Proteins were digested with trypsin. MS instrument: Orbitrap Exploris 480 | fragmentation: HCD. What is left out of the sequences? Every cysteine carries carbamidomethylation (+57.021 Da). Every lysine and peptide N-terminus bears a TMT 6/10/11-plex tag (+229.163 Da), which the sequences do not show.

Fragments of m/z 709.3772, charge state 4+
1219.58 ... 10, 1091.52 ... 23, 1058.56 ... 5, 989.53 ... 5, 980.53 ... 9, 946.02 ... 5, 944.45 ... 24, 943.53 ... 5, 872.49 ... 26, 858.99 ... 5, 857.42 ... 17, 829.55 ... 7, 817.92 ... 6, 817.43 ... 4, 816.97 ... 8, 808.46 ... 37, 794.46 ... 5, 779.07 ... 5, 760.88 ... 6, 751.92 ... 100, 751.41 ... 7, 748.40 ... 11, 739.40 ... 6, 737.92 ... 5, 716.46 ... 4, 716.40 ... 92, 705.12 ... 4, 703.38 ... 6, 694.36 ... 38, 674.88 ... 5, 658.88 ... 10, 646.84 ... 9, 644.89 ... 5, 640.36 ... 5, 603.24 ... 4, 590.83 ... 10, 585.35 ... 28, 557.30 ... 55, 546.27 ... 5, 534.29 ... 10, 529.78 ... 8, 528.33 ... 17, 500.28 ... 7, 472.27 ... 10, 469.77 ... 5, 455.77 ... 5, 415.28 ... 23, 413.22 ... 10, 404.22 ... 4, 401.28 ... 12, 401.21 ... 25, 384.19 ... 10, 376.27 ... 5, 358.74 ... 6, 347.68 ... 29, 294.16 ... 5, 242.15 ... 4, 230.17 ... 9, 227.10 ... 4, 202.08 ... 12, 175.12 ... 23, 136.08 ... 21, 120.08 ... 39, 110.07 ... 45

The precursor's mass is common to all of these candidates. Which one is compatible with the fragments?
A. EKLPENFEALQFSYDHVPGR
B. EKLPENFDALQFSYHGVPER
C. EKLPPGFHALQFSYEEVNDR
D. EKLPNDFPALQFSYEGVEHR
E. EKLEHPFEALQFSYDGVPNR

Answer: B (EKLPENFDALQFSYHGVPER). Per candidate, the matched b and y ions number 8 for A, 25 for B, 5 for C, 5 for D and 5 for E.

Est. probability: 99%
Interpreted peaks: H immonium 110.07; F immonium 120.08; Y immonium 136.08; y1 175.12; int(PE) 227.10; cleaved tag 230.17; int(LQ) 242.15; int(HGV) 294.16; y6^2 347.68; b2^2 358.74; y3-NH3 384.19; y3 401.21; b3^2 415.28; y4 500.28; b5^2 528.33; y9^2 546.27; y5 557.30; b6^2 585.35; int(PENFD) 603.24; b7^2 658.88; y6 694.36; precursor-NH3^4 705.12; b8^2 716.40; b2 716.46; b9^2 751.92; b16^3 779.07; b10^2 808.46; b3 829.55; y7 857.42; b11^2 872.49; y8 944.45; b12^2 946.02; b13-H2O^2 980.53; b13^2 989.53; y9 1091.52; y10 1219.58